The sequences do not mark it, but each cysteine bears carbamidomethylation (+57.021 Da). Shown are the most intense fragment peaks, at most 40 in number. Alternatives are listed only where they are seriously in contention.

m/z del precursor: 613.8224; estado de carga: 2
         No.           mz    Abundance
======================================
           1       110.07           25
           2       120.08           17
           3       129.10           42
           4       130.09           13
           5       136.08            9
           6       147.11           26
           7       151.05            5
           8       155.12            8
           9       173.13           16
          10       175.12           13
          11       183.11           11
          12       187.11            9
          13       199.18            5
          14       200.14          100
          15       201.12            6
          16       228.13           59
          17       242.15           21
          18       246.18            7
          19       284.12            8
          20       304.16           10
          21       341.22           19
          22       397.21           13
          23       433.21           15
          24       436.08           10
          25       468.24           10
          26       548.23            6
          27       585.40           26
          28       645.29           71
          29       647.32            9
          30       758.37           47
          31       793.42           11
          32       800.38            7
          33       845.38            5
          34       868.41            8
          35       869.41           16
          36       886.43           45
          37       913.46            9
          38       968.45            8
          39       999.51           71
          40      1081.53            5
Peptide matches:
#1 NILQLPDEER | 0.99
PTMs: none; Theoretical neutral mass: 1225.6303 Da; Precursor error: -0.0 ppm; Explained intensity: 61%; Backbone bonds with an ion: 8 of 9; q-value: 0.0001; Order not fixed by the main ion series: N1-I2
Peak identities:
- y1, 175.12
- y2, 304.16
- y3, 433.21
- y4, 548.23
- y5, 645.29
- y6, 758.37
- y7, 886.43
- y8, 999.51
- b2, 228.13
- b3, 341.22
- y7-18, 868.41
- y7-17, 869.41
- a2, 200.14
- internal LQ, 242.15

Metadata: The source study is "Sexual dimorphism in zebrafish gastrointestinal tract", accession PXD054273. Organism(s): Danio rerio. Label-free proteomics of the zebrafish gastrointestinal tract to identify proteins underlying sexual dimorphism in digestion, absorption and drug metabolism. Peptides were produced with trypsin as the protease. Recorded with HCD fragmentation (instrument: Q Exactive HF).